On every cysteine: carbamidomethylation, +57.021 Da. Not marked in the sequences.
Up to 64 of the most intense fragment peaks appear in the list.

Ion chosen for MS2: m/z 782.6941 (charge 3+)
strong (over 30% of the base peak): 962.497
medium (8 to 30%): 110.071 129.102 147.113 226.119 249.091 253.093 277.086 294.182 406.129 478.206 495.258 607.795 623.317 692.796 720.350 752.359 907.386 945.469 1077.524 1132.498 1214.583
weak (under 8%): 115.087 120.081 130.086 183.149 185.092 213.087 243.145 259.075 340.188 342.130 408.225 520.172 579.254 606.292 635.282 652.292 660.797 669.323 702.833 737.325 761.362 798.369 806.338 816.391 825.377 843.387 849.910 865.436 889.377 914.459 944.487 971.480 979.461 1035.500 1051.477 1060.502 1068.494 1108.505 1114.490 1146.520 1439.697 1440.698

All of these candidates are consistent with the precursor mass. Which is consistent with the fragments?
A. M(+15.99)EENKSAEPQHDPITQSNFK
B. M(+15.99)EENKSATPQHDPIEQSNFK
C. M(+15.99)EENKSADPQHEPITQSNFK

B (M(+15.99)EENKSATPQHDPIEQSNFK).

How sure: 0.99
Peak assignments:
- y1, 147.11
- y2, 294.18
- y3, 408.23
- y4, 495.26
- y5, 623.32
- y6, 752.36
- y7, 865.44
- y8, 962.50
- y9, 1077.52
- y10, 1214.58
- y10++, 607.80
- y12, 1439.70
- y12++, 720.35
- y15++, 849.91
- y18++, 1035.50
- b2, 277.09
- b3, 406.13
- b4, 520.17
- b7, 806.34
- b8, 907.39
- b10, 1132.50
- b11++, 635.28
- b12++, 692.80
- y1-H2O, 129.10
- y1-NH3, 130.09
- y5-NH3, 606.29
- y8-H2O, 944.49
- y8-NH3, 945.47
- y9-NH3, 1060.50
- b2-CH4SO, 213.09
- b2-H2O, 259.08
- b3-CH4SO, 342.13
- b8-CH4SO, 843.39
- b8-H2O, 889.38
- b10-CH4SO, 1068.49
- b10-H2O, 1114.49
- a2, 249.09
- p-CH4SO+++, 761.36
- int PQ, 226.12
- int NK, 243.15
- int HD, 253.09
- int PIE, 340.19
- int PQHD, 478.21
- int PIEQSN, 669.32
- immonium H, 110.07
- immonium F, 120.08
- y12 isotope, 1440.70